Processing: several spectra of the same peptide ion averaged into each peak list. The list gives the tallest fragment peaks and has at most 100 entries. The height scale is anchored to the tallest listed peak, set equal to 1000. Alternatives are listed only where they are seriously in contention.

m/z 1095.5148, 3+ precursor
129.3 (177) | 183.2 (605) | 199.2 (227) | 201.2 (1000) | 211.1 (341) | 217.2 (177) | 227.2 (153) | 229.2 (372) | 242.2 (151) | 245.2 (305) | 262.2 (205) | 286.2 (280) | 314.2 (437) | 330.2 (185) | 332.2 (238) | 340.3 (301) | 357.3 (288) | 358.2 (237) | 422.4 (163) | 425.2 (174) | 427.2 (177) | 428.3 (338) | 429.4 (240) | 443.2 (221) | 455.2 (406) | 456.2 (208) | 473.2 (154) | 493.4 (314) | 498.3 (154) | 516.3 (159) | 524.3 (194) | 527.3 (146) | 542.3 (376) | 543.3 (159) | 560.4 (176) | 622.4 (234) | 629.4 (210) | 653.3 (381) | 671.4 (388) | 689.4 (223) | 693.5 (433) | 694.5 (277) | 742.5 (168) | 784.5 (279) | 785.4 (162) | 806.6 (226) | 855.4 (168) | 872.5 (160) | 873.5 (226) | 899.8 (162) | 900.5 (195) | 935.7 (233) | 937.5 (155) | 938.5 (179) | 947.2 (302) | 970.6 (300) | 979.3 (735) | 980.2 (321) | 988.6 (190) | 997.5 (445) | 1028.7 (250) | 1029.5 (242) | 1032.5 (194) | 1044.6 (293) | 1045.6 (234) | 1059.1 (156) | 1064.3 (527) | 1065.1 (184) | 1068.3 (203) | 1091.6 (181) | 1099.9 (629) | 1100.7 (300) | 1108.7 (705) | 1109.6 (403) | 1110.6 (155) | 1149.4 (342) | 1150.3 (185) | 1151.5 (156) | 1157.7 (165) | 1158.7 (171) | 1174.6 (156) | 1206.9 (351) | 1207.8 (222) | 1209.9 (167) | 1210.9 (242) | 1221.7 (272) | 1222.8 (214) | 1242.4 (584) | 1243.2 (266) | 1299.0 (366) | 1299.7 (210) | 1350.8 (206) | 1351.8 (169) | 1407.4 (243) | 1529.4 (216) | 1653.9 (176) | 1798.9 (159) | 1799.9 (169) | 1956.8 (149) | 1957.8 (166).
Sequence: EVEDSELADVAAVSAGNNYEIGNMIAEAM[+15.9949]KK
Match confidence: 0.99
Elemental formula: C137H222N36O53S2
Share of listed intensity explained: 55%
Order taken from the database: E1-V2, E3-D4, G16-Y19, G22-N23, M29-K31
Marked peaks: a2 at 201.2; y18^2 at 979.3; y10 at 1108.7; y21^2 at 1099.9; y24^2 at 1242.4; y20^2 at 1064.3; y6 at 693.5; b4-H2O at 455.2; y10 iso1 at 1109.6; b6-H2O at 671.4; y18^3 at 653.3; b5-H2O at 542.3; b2 at 229.2; y25^2 at 1299.0; y23^2 at 1206.9; y22^2 at 1149.4; b2-H2O at 211.1; y4 at 493.4; b3-H2O at 340.3; b7-H2O at 784.5; y11 at 1221.7; y19^2 at 1028.7; y5 at 622.4; y17^2 at 935.7; b8 at 873.5; y7 at 806.6; b6 at 689.4; y11 iso1 at 1222.8; y12 at 1350.8; b20^2 at 1032.5; b9 at 988.6; a3 at 330.2; y10-NH3 at 1091.6; y27^3 at 938.5; b5 at 560.4; b11 at 1158.7; y12 iso1 at 1351.8; y16 iso1 at 1799.9; b8-H2O at 855.4; y18 iso1 at 1957.8; y3 at 422.4; b7-H2O iso1 at 785.4; y16^2 at 899.8; y16 at 1798.9; b5-H2O iso1 at 543.3; b23^2 at 1174.6; y8 at 937.5; b4 at 473.2; y18 at 1956.8

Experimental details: The origin of the sample is Zea mays. Fragmentation mode: HCD. MS2 resolution: low (0.5 m/z tolerance).